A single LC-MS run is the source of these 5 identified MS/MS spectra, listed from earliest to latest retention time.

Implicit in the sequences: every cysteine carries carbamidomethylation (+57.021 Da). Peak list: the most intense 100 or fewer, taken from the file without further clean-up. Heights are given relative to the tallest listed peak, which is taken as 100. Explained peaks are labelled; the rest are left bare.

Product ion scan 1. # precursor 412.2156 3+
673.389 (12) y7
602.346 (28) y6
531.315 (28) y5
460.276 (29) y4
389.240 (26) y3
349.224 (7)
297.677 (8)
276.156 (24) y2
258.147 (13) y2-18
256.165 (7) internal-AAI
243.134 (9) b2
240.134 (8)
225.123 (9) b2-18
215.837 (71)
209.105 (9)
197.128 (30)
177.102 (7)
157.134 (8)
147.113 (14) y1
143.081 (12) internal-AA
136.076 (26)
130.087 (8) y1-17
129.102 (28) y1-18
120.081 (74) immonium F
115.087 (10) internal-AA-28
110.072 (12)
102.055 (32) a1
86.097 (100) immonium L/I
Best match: ELDGFAAAAIEK
How sure: near certain
Formula: C55H87N13O19; From protein: Glutamate synthase large subunit (gltB, A0AAX1K0V6); Taxon: Streptococcus mutans

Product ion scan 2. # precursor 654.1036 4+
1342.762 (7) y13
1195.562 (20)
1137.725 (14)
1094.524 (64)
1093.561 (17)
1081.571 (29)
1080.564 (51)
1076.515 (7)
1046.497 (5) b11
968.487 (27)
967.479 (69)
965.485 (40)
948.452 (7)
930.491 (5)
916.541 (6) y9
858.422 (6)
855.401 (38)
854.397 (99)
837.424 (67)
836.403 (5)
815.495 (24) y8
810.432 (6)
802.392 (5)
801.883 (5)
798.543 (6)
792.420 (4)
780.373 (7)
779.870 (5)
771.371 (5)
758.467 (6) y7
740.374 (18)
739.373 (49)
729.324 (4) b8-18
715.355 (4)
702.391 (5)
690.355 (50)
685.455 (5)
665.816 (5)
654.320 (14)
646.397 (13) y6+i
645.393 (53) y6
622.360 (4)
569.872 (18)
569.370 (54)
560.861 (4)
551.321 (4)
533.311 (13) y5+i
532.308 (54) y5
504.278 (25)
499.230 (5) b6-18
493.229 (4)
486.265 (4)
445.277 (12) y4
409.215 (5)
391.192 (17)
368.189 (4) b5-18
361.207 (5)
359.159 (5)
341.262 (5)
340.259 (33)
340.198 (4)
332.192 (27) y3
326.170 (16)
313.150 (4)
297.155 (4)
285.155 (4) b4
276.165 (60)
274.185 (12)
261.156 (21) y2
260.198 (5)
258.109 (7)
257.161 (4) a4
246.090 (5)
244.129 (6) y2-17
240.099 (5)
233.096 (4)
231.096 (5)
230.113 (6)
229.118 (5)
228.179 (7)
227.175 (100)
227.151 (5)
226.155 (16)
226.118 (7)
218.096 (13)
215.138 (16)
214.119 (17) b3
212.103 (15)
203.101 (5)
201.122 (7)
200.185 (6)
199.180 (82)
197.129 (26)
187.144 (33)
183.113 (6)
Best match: GVGATMTEVEAPKPVETTGIISIANK
How sure: very likely
Formula: C113H193N29O39S
Another precursor seems to contribute: LTEQFWLDTR/2 at m/z 654.83, with 215.138 b2, 276.165 y2, 391.192 y3, 504.278 y4, 690.355 y5, 837.424 y6, 965.485 y7, 1094.524 y8

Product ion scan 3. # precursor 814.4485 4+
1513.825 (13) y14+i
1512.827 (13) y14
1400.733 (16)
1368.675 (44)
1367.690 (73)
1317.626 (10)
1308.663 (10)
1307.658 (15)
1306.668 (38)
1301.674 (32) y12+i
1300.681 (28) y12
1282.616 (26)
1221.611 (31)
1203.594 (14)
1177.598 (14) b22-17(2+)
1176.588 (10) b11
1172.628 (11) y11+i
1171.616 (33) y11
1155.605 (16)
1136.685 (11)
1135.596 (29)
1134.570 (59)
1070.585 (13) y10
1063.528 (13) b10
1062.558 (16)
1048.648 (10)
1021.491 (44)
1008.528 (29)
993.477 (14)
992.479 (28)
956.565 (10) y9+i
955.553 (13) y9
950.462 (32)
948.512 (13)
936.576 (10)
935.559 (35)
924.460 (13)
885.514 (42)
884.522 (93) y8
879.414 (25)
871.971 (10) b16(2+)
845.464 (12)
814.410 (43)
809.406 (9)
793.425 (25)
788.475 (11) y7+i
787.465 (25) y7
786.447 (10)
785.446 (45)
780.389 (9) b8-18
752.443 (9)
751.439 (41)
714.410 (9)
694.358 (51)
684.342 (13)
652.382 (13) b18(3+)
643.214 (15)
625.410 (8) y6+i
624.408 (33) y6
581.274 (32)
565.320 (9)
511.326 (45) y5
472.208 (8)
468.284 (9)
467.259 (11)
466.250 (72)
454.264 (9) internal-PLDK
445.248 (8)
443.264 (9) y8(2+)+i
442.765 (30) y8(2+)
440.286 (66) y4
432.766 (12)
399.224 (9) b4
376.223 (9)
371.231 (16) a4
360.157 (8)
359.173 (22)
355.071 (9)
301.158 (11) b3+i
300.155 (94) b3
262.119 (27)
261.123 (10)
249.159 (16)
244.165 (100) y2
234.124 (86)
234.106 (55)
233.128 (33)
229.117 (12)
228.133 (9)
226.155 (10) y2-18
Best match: ALDVQEAAQHLPLDKILVETDAPYLAPVPK
How sure: near certain
Formula: C149H240N36O45; From protein: Deoxyribonuclease (SMU_341, Q8DVW9); Taxon: Streptococcus mutans
Another precursor seems to contribute: REPVGLVLAISPFNYPVNLAGSK/3 at m/z 814.45, with 785.446 y8, 935.559 b9, 948.512 y9, 1048.648 b10, 1062.558 y10, 1306.668 y12

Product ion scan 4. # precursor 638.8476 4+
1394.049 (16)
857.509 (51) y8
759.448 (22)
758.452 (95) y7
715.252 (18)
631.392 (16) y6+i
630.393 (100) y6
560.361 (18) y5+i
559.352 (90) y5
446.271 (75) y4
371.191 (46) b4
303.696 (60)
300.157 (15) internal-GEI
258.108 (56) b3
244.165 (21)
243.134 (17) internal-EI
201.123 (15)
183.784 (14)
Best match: AGEIIGIAGIDGNGQSELVQAITGLR
How sure: very likely
Formula: C109H186N32O38; From protein: ABC transporter ATP-binding protein (IGS65_002670, A0AAX1K4I4); Taxon: Streptococcus mutans

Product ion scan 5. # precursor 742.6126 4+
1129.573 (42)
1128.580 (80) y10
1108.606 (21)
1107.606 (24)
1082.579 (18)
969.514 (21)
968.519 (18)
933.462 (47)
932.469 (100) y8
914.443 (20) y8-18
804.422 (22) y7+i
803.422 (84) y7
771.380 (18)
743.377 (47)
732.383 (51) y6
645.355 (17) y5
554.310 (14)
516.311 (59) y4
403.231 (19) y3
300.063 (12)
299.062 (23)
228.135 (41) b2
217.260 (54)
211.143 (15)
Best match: NIEAEFSQFVTLNSSGDPVEASEILDR
How sure: very likely
Formula: C128H199N33O48; From protein: Septation ring formation regulator EzrA (ezrA, Q8DTQ3); Taxon: Streptococcus mutans

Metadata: Organism(s): Streptococcus mutans serotype C. Sample conditions: material: cytoplasmic membrane; medium: Terleckyj defined medium; genotype: srtA deletion. Proteolysis: trypsin. The instrument in this experiment was Q Exactive HF.